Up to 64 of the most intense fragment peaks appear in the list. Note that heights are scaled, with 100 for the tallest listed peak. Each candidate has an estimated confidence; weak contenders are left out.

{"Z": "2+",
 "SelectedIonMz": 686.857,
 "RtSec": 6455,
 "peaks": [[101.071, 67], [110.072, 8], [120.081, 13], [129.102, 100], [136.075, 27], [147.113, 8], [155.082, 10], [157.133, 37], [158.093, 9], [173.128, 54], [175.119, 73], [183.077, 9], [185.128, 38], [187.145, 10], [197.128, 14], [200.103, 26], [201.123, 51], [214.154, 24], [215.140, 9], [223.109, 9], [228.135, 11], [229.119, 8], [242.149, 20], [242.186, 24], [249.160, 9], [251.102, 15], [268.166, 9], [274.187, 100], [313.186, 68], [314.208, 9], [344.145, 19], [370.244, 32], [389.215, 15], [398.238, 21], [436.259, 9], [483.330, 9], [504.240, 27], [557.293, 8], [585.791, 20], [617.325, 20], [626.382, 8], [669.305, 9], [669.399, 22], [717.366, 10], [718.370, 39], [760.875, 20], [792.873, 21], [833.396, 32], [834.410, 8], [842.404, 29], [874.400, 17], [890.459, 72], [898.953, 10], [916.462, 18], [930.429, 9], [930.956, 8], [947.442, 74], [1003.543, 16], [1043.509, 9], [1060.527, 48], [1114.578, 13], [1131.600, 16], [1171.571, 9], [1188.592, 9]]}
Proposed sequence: IAQLNDTIDDVR
Assignment confidence: very strong
Runners-up: n/a
Chemical formula: C57H97N17O22
Matched intensity: 55%
Bond coverage: 10 of 11
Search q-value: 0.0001
Fragment assignments: 175.119 y1+; 274.187 y2+; 389.215 y3+; 504.240 y4+; 617.325 y5+; 718.370 y6+; 833.396 y7+; 947.442 y8+; 1060.527 y9+; 1188.592 y10+; 185.128 b2+; 313.186 b3+; 158.093 y1-NH3+; 585.791 y10-H2O++; 157.133 a2+; 187.145 internal TI-CO; 197.128 internal TI-H2O; 200.103 internal AQ; 201.123 internal ID-CO; 214.154 internal QL-CO; 215.140 internal TI; 228.135 internal LN; 229.119 internal ID; 242.149 internal QL; 344.145 internal IDD; 101.071 immonium Q
Likely co-fragmented peptide: IKQIPLDEFAAK, charge 2, m/z 686.90; its peaks: 147.113 y1+; 242.186 b2+; 370.244 b3+; 483.330 b4+; 890.459 y8+; 1003.543 y9+; 1131.600 y10+

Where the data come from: Cell pellets lysed in SDT buffer with bead beating and heating; FASP tryptic digestion; nanoLC on 50 cm PepMap C18 column, 260 min gradient, Q Exactive Plus Orbitrap; 13C/12C of peptides by Calis-p. Sample conditions: organism: cyanobacterial consortium (Candidatus Phormidium alkaliphilum with heterotrophic bacteria); material: cell pellet; treatment: 13C-bicarbonate (2% 13C); setting: stirred photobioreactor, 16:8 h light:dark. Enzyme used for proteolysis: trypsin. Precursors were fragmented using HCD.